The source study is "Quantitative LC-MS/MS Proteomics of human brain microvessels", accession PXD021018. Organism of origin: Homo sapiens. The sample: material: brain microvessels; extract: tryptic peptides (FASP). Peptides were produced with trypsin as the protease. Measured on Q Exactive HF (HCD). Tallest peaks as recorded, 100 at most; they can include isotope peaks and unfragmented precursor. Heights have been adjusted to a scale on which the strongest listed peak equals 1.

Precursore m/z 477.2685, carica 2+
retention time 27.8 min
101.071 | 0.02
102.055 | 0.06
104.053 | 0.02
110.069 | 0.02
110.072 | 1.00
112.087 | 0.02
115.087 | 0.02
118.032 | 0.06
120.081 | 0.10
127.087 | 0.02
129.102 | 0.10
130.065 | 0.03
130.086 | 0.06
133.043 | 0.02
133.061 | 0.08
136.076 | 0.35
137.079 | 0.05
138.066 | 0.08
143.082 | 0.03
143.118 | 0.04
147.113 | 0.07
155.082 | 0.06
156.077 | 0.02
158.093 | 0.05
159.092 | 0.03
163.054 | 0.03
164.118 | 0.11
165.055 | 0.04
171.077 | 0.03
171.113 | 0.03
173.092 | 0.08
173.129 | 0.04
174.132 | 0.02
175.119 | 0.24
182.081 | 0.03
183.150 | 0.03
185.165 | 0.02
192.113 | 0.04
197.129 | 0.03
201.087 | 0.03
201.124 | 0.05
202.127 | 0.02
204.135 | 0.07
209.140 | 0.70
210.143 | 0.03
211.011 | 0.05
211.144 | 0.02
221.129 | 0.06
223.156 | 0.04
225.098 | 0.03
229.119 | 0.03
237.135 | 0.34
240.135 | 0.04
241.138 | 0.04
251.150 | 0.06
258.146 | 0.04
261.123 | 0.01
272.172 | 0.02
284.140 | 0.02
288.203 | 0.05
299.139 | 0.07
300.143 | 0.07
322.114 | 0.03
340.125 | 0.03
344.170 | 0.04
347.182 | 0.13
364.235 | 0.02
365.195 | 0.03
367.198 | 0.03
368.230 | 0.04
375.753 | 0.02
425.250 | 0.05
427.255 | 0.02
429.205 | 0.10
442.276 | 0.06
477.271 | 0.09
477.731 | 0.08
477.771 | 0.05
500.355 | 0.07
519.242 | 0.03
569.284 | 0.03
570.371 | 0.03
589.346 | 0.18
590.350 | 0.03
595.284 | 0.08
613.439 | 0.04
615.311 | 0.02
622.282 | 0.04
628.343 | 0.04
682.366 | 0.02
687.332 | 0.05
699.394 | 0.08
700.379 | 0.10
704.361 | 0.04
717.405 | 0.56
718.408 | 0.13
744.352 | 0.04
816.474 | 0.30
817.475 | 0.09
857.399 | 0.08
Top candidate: HVQFGPLR
Estimated confidence: secure, 99%
Modifications: none
Theoretical neutral mass: 952.5243 Da
Bond coverage: 7 of 7
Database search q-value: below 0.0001
Protein: von Willebrand factor A domain-containing protein 1 (VWA1, Q6PCB0)
Location: 365-372
Measured neutral mass: 952.522 Da
Peptide ends: one end was not made by the enzyme
Order not fixed by the main ion series: none
Fragment annotation: 101.071 = imm Q, 110.072 = imm H, 112.087 = imm R-NH3, 120.081 = imm F, 127.087 = internal GP-CO, 155.082 = internal GP, 158.093 = y1-NH3, 175.119 = y1, 183.150 = internal PL-CO, 209.140 = a2, 210.143 = a2 isotope, 211.144 = internal PL, 237.135 = b2, 288.203 = y2, 347.182 = b3-H2O, 365.195 = b3, 368.230 = y3-NH3, 425.250 = y4-NH3, 442.276 = y4, 477.271 = prec++, 477.771 = prec++ isotope, 569.284 = b5, 589.346 = y5, 590.350 = y5 isotope, 700.379 = y6-NH3, 717.405 = y6, 718.408 = y6 isotope, 816.474 = y7, 817.475 = y7 isotope